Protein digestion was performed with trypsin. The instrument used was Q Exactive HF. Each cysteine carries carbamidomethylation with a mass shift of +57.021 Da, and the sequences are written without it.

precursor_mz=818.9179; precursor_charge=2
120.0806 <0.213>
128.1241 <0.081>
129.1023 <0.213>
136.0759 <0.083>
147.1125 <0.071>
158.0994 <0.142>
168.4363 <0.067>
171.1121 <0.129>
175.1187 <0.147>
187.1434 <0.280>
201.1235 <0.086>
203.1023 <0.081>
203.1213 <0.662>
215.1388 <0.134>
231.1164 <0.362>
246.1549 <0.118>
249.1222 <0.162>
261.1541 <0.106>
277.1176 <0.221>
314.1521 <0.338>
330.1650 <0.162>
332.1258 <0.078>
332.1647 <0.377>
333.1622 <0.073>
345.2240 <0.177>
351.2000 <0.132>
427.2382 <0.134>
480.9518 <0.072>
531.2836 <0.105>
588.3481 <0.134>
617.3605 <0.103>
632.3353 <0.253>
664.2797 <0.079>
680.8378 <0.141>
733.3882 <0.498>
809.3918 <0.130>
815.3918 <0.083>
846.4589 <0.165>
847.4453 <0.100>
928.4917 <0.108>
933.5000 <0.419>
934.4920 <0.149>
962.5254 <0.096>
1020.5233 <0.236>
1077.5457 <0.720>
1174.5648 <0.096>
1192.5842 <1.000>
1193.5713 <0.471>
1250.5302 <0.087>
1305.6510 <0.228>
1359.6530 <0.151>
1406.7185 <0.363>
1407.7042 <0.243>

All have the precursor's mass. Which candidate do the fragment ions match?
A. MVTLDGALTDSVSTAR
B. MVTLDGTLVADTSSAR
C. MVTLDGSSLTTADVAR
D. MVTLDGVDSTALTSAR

Selected: C, MVTLDGSSLTTADVAR.

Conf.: 0.99
Fragment annotation:
internal VA 171.1121
y(1)+ 175.1187
internal TL-CO 187.1434
internal VT 201.1235
internal TT 203.1023
a(2)+ 203.1213
internal TL 215.1388
b(2)+ 231.1164
y(2)+ 246.1549
b(3)-H2O+ 314.1521
internal TLD 330.1650
b(3)+ 332.1647
y(3)+ 345.2240
b(4)-H2O+ 427.2382
y(5)+ 531.2836
y(6)+ 632.3353
y(7)+ 733.3882
y(8)+ 846.4589
y(9)+ 933.5000
y(10)+ 1020.5233
y(11)+ 1077.5457
y(12)-H2O+ 1174.5648
y(12)+ 1192.5842
y(13)+ 1305.6510
y(14)+ 1406.7185